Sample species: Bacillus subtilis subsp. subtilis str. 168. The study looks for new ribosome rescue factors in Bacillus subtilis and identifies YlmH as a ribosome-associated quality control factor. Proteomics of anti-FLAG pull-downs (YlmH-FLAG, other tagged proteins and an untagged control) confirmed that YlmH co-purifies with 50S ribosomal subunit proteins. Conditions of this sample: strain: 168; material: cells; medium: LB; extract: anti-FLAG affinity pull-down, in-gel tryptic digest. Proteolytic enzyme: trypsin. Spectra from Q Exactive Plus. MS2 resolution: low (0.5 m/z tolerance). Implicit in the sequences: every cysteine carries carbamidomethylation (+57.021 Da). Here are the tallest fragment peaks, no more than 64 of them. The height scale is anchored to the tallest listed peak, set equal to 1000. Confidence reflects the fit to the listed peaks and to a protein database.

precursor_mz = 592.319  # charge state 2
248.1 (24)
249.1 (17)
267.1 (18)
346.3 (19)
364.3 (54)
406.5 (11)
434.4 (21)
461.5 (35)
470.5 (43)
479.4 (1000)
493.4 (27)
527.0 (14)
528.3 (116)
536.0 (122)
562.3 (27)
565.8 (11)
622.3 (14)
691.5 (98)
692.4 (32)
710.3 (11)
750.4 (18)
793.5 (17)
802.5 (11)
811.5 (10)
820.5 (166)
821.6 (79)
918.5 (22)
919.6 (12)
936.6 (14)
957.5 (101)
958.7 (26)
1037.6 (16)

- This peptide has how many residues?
  A total of 10 residues.

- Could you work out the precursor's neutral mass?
  The value is 1182.623 Da, the product of (m/z − 1.00728) and 2.

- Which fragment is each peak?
  434.4 y4, 562.3 y5, 691.5 y6, 820.5 y7, 957.5 y8, 479.4 y8++, 536.0 y9++, 364.3 b3, 493.4 b4, 750.4 b6, 1037.6 b9, 918.5 b8-H2O, 692.4 y6 iso1, 821.6 y7 iso1, 919.6 b8-H2O iso1, 958.7 y8 iso1

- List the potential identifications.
  ILHEEQSVTK
P(correct): 0.99
Other possibilities: none

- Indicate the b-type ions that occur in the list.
  b3, b4, b6 and b9.

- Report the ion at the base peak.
  The annotation at m/z 479.4 is y8++, which stands for the last 8 residues (HEEQSVTK), charge 2+.

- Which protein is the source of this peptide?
  Uncharacterized HTH-type transcriptional regulator YraN (yraN, O07906), residues 11 to 20.